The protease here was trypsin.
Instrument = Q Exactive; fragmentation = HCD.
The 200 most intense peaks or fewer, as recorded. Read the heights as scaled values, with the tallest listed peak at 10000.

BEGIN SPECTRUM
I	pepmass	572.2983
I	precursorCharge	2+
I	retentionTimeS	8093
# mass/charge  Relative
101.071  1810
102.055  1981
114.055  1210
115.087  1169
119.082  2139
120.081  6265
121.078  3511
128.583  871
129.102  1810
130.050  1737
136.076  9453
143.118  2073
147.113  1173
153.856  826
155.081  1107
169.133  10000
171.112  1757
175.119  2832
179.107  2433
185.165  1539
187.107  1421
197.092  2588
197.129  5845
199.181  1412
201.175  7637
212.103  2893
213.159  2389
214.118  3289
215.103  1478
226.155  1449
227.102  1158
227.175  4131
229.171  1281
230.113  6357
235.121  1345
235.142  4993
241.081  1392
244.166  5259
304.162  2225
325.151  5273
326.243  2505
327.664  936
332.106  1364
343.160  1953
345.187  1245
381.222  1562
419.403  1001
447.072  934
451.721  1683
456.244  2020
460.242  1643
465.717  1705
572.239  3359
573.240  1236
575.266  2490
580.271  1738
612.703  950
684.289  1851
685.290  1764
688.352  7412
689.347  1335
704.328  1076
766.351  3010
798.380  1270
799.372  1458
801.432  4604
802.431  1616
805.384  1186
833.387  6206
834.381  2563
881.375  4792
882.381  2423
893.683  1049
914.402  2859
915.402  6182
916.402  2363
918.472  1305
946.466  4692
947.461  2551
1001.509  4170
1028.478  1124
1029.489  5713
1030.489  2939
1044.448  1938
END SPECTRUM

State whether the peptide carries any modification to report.
Yes, the peptide has acetylation on the N-terminus.

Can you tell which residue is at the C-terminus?
Lysine, i.e. K.

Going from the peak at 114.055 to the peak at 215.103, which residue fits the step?
The gap comes to 101.048. The residue that fits is threonine (T), residue mass 101.048.

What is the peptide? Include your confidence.
- (ac)-ATQIIDDTPK: 99%

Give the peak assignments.
101.071: imm. Q
114.055: b1
129.102: y1-H2O
147.113: y1
187.107: a2
197.092: b2-H2O
215.103: b2
226.155: y2-H2O
244.166: y2
325.151: b3-H2O
343.160: b3
456.244: b4
460.242: y4
575.266: y5
688.352: y6
799.372: b7
801.432: y7
802.431: y7 13C

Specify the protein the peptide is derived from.
Photosystem II reaction center protein H (psbH, Q6YXN1), residues 2 to 11.

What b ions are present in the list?
b1, b2, b3, b4 and b7.

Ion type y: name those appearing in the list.
y1, y2, y4, y5, y6 and y7.

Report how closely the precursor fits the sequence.
Calculation gives m/z 572.2982, hence an error of +0.1 ppm.